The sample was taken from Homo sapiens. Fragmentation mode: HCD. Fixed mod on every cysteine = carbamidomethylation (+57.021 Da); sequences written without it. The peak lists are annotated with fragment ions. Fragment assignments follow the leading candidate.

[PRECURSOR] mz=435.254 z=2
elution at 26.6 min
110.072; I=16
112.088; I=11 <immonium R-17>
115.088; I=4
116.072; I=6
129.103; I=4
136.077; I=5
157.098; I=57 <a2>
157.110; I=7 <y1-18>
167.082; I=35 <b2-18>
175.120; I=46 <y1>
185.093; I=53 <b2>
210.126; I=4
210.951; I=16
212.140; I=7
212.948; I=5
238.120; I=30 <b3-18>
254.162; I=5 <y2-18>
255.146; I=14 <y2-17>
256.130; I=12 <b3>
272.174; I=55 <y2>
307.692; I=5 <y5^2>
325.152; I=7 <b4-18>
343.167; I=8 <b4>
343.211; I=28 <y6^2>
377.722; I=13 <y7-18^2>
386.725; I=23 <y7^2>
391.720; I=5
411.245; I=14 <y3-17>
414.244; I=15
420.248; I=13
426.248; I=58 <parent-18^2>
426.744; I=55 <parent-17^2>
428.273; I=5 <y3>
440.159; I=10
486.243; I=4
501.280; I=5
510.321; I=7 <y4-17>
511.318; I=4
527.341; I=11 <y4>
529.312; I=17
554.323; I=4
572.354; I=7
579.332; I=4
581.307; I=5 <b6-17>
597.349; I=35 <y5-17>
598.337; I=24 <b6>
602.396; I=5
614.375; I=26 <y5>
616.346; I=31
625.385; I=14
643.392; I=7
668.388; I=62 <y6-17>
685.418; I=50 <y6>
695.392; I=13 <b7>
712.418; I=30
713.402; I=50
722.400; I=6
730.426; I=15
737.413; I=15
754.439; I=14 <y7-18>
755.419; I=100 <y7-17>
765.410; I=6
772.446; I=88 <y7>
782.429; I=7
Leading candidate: PSASVRPR (almost certain)
Mods: none
Chemical formula: C36H64N14O11
Theoretical neutral mass: 868.4879 Da
Bond coverage: 7 of 7
Protein: Alanine--tRNA ligase, mitochondrial (AARS2, Q5JTZ9)
Location: 60-67
Protein's organism: Homo sapiens
Residues the ladder does not order: none